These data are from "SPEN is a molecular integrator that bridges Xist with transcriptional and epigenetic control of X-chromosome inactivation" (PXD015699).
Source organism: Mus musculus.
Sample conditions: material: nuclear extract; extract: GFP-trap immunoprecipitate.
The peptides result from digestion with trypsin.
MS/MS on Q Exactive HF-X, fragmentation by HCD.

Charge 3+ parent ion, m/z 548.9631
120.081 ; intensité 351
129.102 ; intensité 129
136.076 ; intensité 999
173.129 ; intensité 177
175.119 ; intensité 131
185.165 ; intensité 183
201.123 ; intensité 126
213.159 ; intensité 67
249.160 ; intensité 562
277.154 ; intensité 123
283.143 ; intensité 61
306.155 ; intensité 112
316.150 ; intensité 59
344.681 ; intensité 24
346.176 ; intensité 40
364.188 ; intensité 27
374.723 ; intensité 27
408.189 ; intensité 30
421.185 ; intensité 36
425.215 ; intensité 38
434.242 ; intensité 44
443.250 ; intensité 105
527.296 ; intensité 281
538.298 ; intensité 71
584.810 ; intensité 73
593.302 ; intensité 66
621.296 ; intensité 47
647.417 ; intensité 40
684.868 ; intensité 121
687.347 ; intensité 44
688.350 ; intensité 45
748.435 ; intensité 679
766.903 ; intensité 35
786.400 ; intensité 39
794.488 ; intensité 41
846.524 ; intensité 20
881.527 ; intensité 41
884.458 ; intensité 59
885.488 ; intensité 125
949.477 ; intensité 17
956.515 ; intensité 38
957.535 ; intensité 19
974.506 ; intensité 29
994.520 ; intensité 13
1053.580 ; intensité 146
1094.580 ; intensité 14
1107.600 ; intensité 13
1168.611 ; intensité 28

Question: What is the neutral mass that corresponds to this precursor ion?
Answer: M = (m/z − 1.00728) × 3 = 1643.867 Da.

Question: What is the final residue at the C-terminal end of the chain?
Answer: Arginine, symbol R.

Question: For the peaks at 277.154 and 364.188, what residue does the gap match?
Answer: Gap of 87.034 observed, consistent with residue mass 87.032 for serine (S).

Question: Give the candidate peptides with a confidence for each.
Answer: LYSLDPAHPLLYSR
Probability: 99%

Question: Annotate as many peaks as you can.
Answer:
136.076: imm Y
173.129: int. SL-CO
175.119: y1+
201.123: int. SL
249.160: a2+
277.154: b2+
306.155: int. PAH
316.150: int. SLD
346.176: b3-H2O+
364.188: b3+
374.723: y6++
408.189: y3-NH3+
421.185: int. DPAH
425.215: y3+
434.242: y7-H2O++
443.250: y7++
527.296: y9++
538.298: y4+
584.810: y10++
684.868: y12++
748.435: y6+
885.488: y7+
1053.580: y9+
1168.611: y10+